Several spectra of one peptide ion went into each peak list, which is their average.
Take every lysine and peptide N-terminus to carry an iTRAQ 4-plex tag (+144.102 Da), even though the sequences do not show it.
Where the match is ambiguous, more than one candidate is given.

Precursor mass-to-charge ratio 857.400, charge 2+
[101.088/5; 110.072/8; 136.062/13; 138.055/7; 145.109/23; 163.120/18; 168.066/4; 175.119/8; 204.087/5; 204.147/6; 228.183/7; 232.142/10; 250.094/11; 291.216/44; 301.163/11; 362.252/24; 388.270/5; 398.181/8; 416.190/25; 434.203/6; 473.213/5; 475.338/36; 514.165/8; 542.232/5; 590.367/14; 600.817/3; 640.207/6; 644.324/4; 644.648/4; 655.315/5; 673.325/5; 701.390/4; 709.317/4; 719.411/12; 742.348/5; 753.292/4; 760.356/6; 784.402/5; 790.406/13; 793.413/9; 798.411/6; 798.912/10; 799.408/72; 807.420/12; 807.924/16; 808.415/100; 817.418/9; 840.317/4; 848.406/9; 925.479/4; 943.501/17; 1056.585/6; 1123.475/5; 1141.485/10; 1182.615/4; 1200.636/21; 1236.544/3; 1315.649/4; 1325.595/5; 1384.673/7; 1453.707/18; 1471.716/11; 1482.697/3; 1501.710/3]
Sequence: SS(ph)DGSLSHEDLAK
Reliability: secure, 98%
Modified residues: phosphorylation on S2; Monoisotopic mass: 1712.7862 Da; Intensity explained: 58%
Ion assignments: H immonium = 110.072, tag ion = 145.109, a1 = 204.147, b1 = 232.142, y1 = 291.216, b2-H3PO4 = 301.163, y2 = 362.252, b3-H3PO4 = 416.190, b4-H3PO4 = 473.213, y3 = 475.338, b3 = 514.165, y4 = 590.367, y10²⁺ = 600.817, b5-H2O = 640.207, b6-H3PO4 = 673.325, y5-H2O = 701.390, y5 = 719.411, b6-H2O = 753.292, b7-H3PO4 = 760.356, parent-H3PO4²⁺ = 808.415, b7-H2O = 840.317, parent-H2O²⁺ = 848.406, y7-H2O = 925.479, y7 = 943.501, y8 = 1056.585, b10-H3PO4 = 1141.485, y10-H2O = 1182.615, y10 = 1200.636, y11 = 1315.649, b12-H3PO4 = 1325.595, y12-H3PO4 = 1384.673

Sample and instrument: Sample source (organism): Mus musculus. Fragmentation method: HCD.